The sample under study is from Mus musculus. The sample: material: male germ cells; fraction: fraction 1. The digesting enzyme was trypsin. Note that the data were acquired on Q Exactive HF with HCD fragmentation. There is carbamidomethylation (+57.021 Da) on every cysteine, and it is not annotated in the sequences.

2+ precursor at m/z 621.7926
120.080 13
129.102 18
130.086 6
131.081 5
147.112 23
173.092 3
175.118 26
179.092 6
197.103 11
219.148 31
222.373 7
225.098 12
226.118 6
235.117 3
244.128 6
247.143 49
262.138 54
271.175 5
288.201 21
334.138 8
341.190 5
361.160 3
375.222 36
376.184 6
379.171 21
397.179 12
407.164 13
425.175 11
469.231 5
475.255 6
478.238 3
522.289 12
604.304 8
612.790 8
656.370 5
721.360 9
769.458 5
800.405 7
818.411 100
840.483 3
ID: EASHPSSVSWR
Match confidence: good, 90%
Next best: n/a
Formula: C53H79N17O18; Theoretical neutral mass: 1241.5789 Da; Precursor mass error: -6.6 ppm; Matched intensity: 33%; Backbone bonds with an ion: 4 of 10; From protein: Speckle targeted PIP5K1A-regulated poly(A) polymerase (Tut1, Q8R3F9); Protein positions: 751-761; Taxon: Mus musculus; Precursor neutral mass: 1241.571 Da
Labelled peaks:
ion	m/z
y1	175.118
y6	721.360
y7	818.411
y8^2+	478.238
b4	425.175
y7-18	800.405
y8-18^2+	469.231
b4-18	407.164
a2	173.092
a4	397.179
precursor-18^2+	612.790